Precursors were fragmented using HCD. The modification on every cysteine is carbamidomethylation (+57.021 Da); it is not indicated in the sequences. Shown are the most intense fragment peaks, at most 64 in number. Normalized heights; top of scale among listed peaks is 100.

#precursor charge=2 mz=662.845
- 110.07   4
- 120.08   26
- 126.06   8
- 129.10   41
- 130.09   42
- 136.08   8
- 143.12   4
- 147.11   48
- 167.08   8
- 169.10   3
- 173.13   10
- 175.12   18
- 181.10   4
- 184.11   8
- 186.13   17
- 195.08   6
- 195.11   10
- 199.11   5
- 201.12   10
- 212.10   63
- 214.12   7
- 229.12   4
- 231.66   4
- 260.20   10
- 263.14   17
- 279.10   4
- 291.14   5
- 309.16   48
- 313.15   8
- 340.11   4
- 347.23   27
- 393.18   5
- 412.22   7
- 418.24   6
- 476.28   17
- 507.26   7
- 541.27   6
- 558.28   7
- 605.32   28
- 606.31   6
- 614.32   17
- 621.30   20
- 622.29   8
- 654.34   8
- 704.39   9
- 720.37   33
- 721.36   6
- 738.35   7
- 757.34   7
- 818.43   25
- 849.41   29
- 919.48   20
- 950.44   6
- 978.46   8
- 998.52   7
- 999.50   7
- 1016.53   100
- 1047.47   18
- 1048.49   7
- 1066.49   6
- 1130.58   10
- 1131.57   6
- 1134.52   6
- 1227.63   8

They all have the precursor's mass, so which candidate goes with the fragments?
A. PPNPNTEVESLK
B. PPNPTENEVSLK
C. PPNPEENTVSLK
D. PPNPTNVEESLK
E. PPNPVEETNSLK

Answer: D (PPNPTNVEESLK). Ion types: b and y; matched: 15 for A, 13 for B, 11 for C, 19 for D and 11 for E.

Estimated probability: 99%
Ions assigned:
1016.53  y9
212.10  internal PN
147.11  y1
309.16  b3
130.09  y1-NH3
129.10  y1-H2O
720.37  b7
849.41  b8
605.32  y5
347.23  y3
818.43  y7
621.30  b6
919.48  y8
1047.47  b10-H2O
186.13  internal NV-CO
476.28  y4
614.32  y11²⁺
201.12  internal SL
195.11  b2
260.20  y2
173.13  internal SL-CO
1130.58  y10
704.39  y6
313.15  internal NPT
184.11  internal PN-CO
978.46  b9
1227.63  y11
998.52  y9-H2O
214.12  internal NV
412.22  internal PTNV
999.50  y9-NH3
507.26  b5
541.27  internal PTNVE
199.11  internal PT
291.14  b3-H2O
229.12  internal VE
181.10  internal PT-H2O